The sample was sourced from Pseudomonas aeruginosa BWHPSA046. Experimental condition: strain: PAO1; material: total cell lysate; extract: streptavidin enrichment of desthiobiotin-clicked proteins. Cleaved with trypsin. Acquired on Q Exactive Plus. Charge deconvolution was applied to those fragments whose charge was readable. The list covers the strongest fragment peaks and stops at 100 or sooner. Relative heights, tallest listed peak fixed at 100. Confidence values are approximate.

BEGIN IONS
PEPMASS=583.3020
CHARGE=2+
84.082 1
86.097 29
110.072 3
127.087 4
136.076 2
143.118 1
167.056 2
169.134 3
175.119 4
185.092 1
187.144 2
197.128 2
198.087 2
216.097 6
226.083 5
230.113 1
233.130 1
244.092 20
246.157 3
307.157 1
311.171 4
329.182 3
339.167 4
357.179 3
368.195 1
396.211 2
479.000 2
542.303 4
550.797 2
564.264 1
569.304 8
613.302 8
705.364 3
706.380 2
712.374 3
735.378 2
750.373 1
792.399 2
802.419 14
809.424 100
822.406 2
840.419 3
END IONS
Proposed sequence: [+27.9949]-NTIPVTHEAR
ID confidence: favoured
Could also be: NT[+27.9949]IPVTHEAR (outside chance)
Observed mass: 1164.589 Da
Annotation, taking the likeliest candidate: 86.097 -> imm L/I; 110.072 -> imm H; 169.134 -> int(PV-CO); 175.119 -> y_1; 197.128 -> int(PV); 216.097 -> a_2; 226.083 -> b_2-H2O; 244.092 -> b_2; 246.157 -> y_2; 307.157 -> y_5++; 329.182 -> a_3; 339.167 -> b_3-H2O; 357.179 -> b_3; 396.211 -> b_7++; 613.302 -> y_5; 712.374 -> y_6; 792.399 -> y_7-NH3; 809.424 -> y_7